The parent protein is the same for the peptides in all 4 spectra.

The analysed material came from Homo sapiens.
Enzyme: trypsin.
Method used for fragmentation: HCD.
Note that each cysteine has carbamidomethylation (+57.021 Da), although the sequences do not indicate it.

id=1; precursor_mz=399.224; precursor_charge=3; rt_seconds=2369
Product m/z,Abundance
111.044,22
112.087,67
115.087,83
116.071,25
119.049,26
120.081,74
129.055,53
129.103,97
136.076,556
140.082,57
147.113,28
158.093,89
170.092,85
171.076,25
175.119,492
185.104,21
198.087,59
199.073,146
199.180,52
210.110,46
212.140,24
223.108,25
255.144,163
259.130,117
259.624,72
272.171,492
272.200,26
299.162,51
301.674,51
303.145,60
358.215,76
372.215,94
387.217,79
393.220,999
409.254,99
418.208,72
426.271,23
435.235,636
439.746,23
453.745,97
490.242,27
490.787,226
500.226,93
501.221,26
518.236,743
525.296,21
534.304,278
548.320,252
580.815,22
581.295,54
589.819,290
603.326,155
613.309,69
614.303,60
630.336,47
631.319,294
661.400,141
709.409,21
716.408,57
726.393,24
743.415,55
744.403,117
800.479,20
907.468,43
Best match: QSYRLIYPR, probability 99%
Identified fragments: 112.087 [imm R-NH3], 136.076 [imm Y], 158.093 [y1-NH3], 175.119 [y1], 198.087 [b2-H2O], 199.073 [b2-NH3], 255.144 [y2-NH3], 259.130 [b4-H2O++], 259.624 [b4-NH3++], 272.171 [y2], 372.215 [b6-H2O++], 393.220 [prec-H2O+++], 409.254 [y6++], 418.208 [y3-NH3], 435.235 [y3], 453.745 [b7-H2O++], 490.787 [y7++], 518.236 [b4-NH3], 525.296 [y8-H2O++], 534.304 [y8++], 548.320 [y4], 630.336 [b5-H2O], 631.319 [b5-NH3], 661.400 [y5], 743.415 [b6-H2O], 744.403 [b6-NH3], 800.479 [y6-NH3], 907.468 [b7-NH3]

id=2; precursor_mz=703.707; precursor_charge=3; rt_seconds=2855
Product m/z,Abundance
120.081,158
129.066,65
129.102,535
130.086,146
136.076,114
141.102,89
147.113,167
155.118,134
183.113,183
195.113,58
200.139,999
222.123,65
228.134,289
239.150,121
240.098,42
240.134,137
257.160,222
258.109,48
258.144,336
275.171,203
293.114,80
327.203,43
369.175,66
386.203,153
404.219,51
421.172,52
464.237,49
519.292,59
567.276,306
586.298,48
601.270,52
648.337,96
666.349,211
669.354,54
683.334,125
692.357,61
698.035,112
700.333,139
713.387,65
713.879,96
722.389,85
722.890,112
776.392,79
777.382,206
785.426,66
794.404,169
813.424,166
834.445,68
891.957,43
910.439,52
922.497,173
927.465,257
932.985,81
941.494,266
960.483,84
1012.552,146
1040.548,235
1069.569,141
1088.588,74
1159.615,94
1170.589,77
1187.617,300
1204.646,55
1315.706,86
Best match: NIVDRTNNLFKQVYEQK, probability 99%
Identified fragments: 120.081 [imm F], 129.102 [y1-H2O], 130.086 [y1-NH3], 136.076 [imm Y], 147.113 [y1], 200.139 [a2], 228.134 [b2], 240.098 [int EQ-H2O], 257.160 [y2-H2O], 258.109 [int EQ], 258.144 [y2-NH3], 275.171 [y2], 293.114 [int YE], 327.203 [b3], 386.203 [y3-H2O], 404.219 [y3], 421.172 [int YEQ], 464.237 [b8++], 519.292 [int KQVY], 567.276 [y4], 648.337 [y5-H2O], 666.349 [y5], 698.035 [prec-NH3+++], 713.387 [b12-H2O++], 713.879 [b12-NH3++], 722.389 [b12++], 722.890 [b12++ M+1], 776.392 [y6-H2O], 777.382 [y6-NH3], 785.426 [a7], 794.404 [y6], 813.424 [b7], 834.445 [y13++], 891.957 [y14++], 910.439 [b8-NH3], 922.497 [y7], 927.465 [b8], 932.985 [y15-NH3++], 941.494 [y15++], 1012.552 [a9], 1040.548 [b9], 1069.569 [y8], 1159.615 [a10], 1170.589 [b10-NH3], 1187.617 [b10], 1315.706 [b11]

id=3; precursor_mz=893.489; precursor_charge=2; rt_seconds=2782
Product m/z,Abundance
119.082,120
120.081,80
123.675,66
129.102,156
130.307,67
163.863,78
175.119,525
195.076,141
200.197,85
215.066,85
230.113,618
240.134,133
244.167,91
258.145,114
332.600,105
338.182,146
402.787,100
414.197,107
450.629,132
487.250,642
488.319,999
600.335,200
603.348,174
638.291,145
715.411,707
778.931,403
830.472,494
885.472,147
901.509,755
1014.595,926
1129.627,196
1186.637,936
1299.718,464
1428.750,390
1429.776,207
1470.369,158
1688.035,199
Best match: TQKEIGDIAGVADVTIR, probability 99%
Identified fragments: 175.119 [y1], 230.113 [b2], 240.134 [int KE-H2O], 258.145 [int KE], 487.250 [b4], 488.319 [y4], 600.335 [b5], 603.348 [y5], 778.931 [y15++], 830.472 [y8], 885.472 [b8], 901.509 [y9], 1014.595 [y10], 1129.627 [y11], 1186.637 [y12], 1299.718 [y13]

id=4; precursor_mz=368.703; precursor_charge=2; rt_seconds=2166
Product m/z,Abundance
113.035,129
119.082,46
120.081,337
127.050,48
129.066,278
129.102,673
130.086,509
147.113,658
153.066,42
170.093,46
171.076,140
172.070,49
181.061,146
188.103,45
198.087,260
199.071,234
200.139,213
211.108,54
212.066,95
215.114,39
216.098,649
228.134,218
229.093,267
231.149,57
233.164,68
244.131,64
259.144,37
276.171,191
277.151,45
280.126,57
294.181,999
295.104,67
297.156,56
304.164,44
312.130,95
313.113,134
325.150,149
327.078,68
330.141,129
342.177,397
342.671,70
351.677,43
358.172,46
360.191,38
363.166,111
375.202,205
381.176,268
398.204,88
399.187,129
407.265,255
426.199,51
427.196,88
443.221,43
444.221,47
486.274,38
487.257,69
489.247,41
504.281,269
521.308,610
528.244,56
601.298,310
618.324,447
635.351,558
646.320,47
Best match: TNNLFK, probability 99%
Identified fragments: 120.081 [imm F], 129.102 [y1-H2O], 130.086 [y1-NH3], 147.113 [y1], 188.103 [a2], 198.087 [b2-H2O], 199.071 [b2-NH3], 200.139 [int NL-CO], 216.098 [b2], 228.134 [int NL], 229.093 [int NN], 276.171 [y2-H2O], 294.181 [y2], 312.130 [b3-H2O], 313.113 [b3-NH3], 330.141 [b3], 342.177 [int NNL], 360.191 [prec-NH3++], 375.202 [int NLF], 407.265 [y3], 426.199 [b4-NH3], 443.221 [b4], 489.247 [int NNLF], 504.281 [y4-NH3], 521.308 [y4], 618.324 [y5-NH3], 635.351 [y5]

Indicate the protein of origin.
Transcription initiation factor IIB (GTF2B, Q00403).

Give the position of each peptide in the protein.
NIVDRTNNLFKQVYEQK (133-149), TNNLFK (138-143), TQKEIGDIAGVADVTIR (270-286), QSYRLIYPR (287-295).

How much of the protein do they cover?
43 out of 316 residues (14%).